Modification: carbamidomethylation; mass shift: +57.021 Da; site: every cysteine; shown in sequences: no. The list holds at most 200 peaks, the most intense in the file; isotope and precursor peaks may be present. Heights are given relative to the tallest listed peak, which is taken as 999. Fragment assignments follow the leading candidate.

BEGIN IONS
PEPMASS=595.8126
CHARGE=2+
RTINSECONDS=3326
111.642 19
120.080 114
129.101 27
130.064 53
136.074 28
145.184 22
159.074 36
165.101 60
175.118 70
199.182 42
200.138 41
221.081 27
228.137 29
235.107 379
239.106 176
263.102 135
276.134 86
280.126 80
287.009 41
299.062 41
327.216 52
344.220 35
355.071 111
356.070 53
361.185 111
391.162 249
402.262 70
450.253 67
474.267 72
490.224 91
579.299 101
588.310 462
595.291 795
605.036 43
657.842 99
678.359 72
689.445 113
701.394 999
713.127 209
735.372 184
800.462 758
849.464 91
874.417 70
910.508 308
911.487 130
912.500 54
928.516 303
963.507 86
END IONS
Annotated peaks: [(175.118, "y1"), (361.185, "y3"), (474.267, "y4"), (588.310, "y5"), (701.394, "y6"), (800.462, "y7"), (928.516, "y8"), (263.102, "b2"), (391.162, "b3"), (490.224, "b4"), (910.508, "y8-H2O"), (911.487, "y8-NH3"), (235.107, "a2"), (276.134, "internal-FQ"), (120.080, "immonium F")]
Suggested sequence: DFQVLNLADR
Confidence: firm, 99%
Precursor error: +1.3 ppm | Matched intensity: 58% | Bond coverage: 7 of 9 | Precursor neutral mass: 1189.611 Da | Order taken from the database: D1-F2, A8-D9

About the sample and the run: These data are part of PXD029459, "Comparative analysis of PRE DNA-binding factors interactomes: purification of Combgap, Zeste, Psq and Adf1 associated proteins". The sample was sourced from Drosophila melanogaster. Conditions of this sample: strain: S2 cells; material: nuclear extract; extract: immunoprecipitation eluate. Peptides were generated by digestion with trypsin. MS instrument: Orbitrap Fusion Lumos.